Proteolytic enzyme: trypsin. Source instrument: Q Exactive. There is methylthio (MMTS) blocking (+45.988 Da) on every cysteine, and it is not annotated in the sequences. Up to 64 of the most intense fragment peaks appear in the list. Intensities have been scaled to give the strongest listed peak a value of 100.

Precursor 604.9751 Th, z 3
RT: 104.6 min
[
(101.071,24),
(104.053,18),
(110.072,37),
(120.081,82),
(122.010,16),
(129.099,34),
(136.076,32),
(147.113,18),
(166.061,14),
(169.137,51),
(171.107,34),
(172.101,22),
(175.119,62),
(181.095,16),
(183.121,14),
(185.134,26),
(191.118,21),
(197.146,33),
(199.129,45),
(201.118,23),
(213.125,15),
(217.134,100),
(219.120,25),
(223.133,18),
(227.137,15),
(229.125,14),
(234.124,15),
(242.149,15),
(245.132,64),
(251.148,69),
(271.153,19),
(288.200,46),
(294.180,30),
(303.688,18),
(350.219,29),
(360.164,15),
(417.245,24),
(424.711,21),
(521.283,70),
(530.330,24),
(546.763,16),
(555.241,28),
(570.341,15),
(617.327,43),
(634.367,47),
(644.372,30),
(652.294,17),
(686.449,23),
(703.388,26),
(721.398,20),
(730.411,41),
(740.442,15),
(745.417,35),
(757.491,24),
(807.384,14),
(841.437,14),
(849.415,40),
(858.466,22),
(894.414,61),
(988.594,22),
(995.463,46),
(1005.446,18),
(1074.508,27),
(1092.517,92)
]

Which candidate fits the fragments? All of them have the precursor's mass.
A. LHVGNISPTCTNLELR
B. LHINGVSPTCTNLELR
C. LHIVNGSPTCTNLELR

Choose A, LHVGNISPTCTNLELR.

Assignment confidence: 99%
Peak assignments: {"y9": 1092.517, "b5": 521.283, "b2": 251.148, "y1": 175.119, "y7": 894.414, "b6": 634.367, "y8": 995.463, "y2": 288.200, "immonium H": 110.072, "y6": 745.417, "y5": 644.372, "b3": 350.219, "y9-18": 1074.508, "b7-18": 703.388, "y4": 530.330, "y3": 417.245, "b7": 721.398, "y9^2": 546.763}